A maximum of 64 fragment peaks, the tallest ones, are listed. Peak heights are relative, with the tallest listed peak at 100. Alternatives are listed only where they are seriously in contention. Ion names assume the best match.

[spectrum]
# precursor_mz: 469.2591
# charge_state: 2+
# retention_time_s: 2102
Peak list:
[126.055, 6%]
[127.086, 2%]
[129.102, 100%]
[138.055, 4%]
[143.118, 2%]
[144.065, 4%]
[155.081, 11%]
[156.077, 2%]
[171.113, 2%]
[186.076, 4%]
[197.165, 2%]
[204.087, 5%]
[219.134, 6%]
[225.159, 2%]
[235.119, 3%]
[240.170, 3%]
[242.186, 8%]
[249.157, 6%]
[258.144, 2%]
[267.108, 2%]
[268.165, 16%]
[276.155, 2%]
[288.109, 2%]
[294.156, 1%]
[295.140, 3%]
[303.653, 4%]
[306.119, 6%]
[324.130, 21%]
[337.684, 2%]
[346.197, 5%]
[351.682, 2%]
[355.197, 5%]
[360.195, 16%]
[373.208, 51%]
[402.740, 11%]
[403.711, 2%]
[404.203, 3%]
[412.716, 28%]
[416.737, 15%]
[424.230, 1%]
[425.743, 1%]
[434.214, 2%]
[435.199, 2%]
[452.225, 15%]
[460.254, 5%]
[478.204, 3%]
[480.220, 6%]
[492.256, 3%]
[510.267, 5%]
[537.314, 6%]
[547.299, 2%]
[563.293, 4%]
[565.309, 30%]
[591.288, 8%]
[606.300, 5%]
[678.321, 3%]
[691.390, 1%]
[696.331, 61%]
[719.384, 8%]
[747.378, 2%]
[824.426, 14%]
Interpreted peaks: 219.13: y2 +LS, 276.16: y3 +G, 373.21: y4 +P, 510.27: y5 +H, 696.33: y7 +GE, 824.43: y8 +K, 412.72: y8^2, 242.19: b2 +IK, 565.31: b5 +GEH, 719.38: b7 +PG, 360.20: b7^2, 416.74: b8^2 +L, 258.14: y3-H2O, 355.20: y4-H2O, 492.26: y5-H2O, 678.32: y7-H2O, 403.71: y8-H2O^2, 404.20: y8-NH3^2, 225.16: b2-NH3, 547.30: b5-H2O, 351.68: b7-NH3^2, 537.31: a5, 691.39: a7, 460.25: precursor-H2O^2, 127.09: int. PG-CO, 143.12: int. GL-CO, 155.08: int. PG, 171.11: int. GL, 235.12: int. HP, 267.11: int. EH, 268.17: int. PGL, 306.12: int. GEH-H2O, 324.13: int. GEH, 452.23: int. KGEH
Proposed peptide: IKGEHPGLS (very strong)
Chemical formula: C41H68N12O13
Monoisotopic mass: 936.5029 Da
Error: +0.8 ppm
Intensity explained: 65%
Cleavages seen: 7 of 8
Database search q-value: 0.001
Precursor neutral mass: 936.504 Da

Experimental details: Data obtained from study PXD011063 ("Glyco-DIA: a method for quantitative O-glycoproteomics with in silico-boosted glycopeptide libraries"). This one is from Homo sapiens. Experimental condition: material: serum; depletion: top 12 abundant proteins depleted; extract: Jacalin lectin enrichment (T/Tn glycopeptides), high-pH fractionated. The digesting enzyme was trypsin. MS/MS on Orbitrap Fusion, fragmentation by HCD.